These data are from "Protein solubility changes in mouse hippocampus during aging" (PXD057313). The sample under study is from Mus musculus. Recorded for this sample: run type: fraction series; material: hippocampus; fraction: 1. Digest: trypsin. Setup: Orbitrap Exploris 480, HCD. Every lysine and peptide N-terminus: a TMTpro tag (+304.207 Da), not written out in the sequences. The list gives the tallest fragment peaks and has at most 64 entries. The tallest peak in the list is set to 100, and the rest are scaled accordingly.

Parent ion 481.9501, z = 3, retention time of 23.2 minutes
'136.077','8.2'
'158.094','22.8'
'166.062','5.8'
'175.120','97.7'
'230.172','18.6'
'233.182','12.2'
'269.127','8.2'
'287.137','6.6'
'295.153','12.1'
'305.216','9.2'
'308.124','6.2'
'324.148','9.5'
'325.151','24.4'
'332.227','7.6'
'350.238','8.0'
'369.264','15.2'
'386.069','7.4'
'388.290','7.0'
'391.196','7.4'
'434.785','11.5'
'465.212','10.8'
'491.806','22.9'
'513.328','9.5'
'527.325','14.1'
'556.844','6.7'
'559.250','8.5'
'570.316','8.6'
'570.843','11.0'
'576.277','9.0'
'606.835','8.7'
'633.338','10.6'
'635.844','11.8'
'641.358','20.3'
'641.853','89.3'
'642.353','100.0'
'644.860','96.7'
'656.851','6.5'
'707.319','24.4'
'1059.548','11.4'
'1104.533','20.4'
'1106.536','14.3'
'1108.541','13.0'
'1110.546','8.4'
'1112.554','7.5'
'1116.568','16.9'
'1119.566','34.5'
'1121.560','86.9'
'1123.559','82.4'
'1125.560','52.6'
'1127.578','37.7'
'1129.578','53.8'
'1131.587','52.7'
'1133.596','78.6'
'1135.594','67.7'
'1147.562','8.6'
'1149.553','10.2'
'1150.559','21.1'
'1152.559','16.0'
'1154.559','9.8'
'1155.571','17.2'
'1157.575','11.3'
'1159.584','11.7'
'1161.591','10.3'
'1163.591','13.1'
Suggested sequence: KMNASER 99%
Mods: only the fixed ones
Calculated monoisotopic mass: 1442.8161 Da
Precursor mass error: +8.6 ppm
Explained intensity: 17%
Bond coverage: 6 of 6
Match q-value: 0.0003
Residues whose order the peaks leave open: none
Fragment assignments:
'136.077','8.2' ?
'158.094','22.8' y1-17
'166.062','5.8' ?
'175.120','97.7' y1
'230.172','18.6' ?
'233.182','12.2' ?
'269.127','8.2' ?
'287.137','6.6' y2-17
'295.153','12.1' ?
'305.216','9.2' whole tag
'308.124','6.2' ?
'324.148','9.5' ?
'325.151','24.4' ?
'332.227','7.6' ?
'350.238','8.0' ?
'369.264','15.2' b1^2
'386.069','7.4' ?
'388.290','7.0' ?
'391.196','7.4' y3
'434.785','11.5' b2^2
'465.212','10.8' ?
'491.806','22.9' b3^2
'513.328','9.5' ?
'527.325','14.1' b4^2
'556.844','6.7' ?
'559.250','8.5' y5-17
'570.316','8.6' ?
'570.843','11.0' b5^2
'576.277','9.0' y5
'606.835','8.7' ?
'633.338','10.6' ?
'635.844','11.8' ?
'641.358','20.3' ?
'641.853','89.3' ?
'642.353','100.0' ?
'644.860','96.7' ?
'656.851','6.5' ?
'707.319','24.4' y6
'1059.548','11.4' ?
'1104.533','20.4' ?
'1106.536','14.3' ?
'1108.541','13.0' ?
'1110.546','8.4' ?
'1112.554','7.5' ?
'1116.568','16.9' ?
'1119.566','34.5' ?
'1121.560','86.9' ?
'1123.559','82.4' ?
'1125.560','52.6' ?
'1127.578','37.7' ?
'1129.578','53.8' ?
'1131.587','52.7' ?
'1133.596','78.6' ?
'1135.594','67.7' ?
'1147.562','8.6' ?
'1149.553','10.2' ?
'1150.559','21.1' ?
'1152.559','16.0' ?
'1154.559','9.8' ?
'1155.571','17.2' ?
'1157.575','11.3' ?
'1159.584','11.7' ?
'1161.591','10.3' ?
'1163.591','13.1' ?